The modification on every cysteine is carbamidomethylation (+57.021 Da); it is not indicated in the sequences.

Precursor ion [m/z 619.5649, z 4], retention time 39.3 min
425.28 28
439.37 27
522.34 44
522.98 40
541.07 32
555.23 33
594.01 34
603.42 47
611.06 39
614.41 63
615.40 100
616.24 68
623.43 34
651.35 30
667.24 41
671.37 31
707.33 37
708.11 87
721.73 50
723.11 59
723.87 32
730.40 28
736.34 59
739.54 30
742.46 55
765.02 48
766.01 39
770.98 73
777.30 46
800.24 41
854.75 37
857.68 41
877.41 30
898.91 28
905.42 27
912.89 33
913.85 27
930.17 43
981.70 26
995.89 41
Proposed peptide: RPPNSVVTQHEPAGQNEKPVGSF (prob. 80%)
Measured neutral mass: 2474.230 Da
Labelled peaks: 800.24 is b15(2+); 707.33 is b13(2+); 623.43 is b11(2+); 912.89 is y17(2+); 651.35 is b6; 877.41 is y8; 439.37 is y8(2+)

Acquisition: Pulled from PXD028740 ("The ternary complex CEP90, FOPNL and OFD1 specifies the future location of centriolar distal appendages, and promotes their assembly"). Taxon: Homo sapiens. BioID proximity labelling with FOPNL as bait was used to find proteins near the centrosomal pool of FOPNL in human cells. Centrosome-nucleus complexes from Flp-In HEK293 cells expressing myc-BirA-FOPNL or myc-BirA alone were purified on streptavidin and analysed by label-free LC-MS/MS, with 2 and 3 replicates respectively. Conditions of this sample: strain: HEK293 Flp-In T-REx; material: centrosome-nucleus complexes; extract: streptavidin pull-down (BioID). Proteolysis: trypsin. The spectra come from Orbitrap Fusion, and fragmentation was by CID. Fragments were measured at unit resolution, so match them within 0.5 m/z.